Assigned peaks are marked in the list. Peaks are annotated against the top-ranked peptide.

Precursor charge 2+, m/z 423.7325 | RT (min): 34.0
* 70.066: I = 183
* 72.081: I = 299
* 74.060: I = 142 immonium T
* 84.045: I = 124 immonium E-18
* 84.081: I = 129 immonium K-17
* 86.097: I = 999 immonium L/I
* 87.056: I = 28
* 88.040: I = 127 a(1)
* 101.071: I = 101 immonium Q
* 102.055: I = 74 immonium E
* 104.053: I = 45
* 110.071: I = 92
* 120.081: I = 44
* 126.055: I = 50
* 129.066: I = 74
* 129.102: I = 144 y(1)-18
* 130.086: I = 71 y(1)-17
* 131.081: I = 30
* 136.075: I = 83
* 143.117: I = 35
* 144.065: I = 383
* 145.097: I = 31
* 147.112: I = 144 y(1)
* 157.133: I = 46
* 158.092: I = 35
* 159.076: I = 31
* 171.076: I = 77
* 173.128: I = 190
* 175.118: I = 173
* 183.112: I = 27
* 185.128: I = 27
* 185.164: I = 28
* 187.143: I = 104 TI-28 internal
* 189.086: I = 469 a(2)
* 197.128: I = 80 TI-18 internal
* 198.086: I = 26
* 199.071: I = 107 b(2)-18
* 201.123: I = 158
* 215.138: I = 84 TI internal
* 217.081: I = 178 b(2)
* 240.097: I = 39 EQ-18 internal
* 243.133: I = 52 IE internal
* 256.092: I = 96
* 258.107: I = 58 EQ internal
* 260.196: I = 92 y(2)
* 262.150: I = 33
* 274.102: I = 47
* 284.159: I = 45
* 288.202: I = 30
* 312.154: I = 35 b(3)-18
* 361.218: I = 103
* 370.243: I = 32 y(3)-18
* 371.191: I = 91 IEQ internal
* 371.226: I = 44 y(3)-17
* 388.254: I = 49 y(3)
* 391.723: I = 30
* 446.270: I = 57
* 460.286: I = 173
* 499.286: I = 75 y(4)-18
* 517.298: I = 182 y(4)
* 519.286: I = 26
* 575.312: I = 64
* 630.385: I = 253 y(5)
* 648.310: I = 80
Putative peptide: DTIEQLK, 0.50; alternatively DTLEQLK, 0.50

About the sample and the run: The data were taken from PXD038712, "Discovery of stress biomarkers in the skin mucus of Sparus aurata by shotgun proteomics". The sample was sourced from Sparus aurata. Experimental condition: material: skin mucus; treatment: repeated net-handling. Cleaved with trypsin. Analysis was carried out on Q Exactive.